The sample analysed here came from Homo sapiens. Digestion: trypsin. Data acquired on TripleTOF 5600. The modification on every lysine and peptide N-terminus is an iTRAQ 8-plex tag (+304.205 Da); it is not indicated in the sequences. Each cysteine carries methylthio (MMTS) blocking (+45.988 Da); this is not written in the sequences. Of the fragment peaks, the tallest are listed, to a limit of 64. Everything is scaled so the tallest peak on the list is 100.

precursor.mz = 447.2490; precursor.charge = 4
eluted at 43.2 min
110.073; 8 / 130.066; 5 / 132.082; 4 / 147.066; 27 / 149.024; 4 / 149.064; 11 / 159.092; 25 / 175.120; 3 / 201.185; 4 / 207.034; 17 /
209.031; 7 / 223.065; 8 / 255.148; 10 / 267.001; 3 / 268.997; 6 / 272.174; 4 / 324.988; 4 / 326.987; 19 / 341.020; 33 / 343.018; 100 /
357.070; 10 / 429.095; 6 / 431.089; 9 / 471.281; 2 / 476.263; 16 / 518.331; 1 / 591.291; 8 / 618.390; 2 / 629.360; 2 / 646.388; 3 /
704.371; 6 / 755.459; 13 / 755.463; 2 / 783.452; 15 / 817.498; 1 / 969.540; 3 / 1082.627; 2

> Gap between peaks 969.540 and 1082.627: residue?
The gap is 113.087, which matches leucine or isoleucine (L/I), residue mass 113.084.

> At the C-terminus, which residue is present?
It is arginine (R).

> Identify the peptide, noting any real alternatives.
RGQHWLLDGFPR, secure, 99%

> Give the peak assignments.
y1 175.120; y2 272.174; y4 476.263; y5 591.291; y6 704.371; b2 518.331; b3 646.388; b4 783.452; b5 969.540; b6 1082.627; y2-NH3 255.148; b3-NH3 629.360; a3 618.390; a4 755.459; imm H 110.073; imm W 159.092

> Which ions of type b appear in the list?
b2, b3, b4, b5 and b6.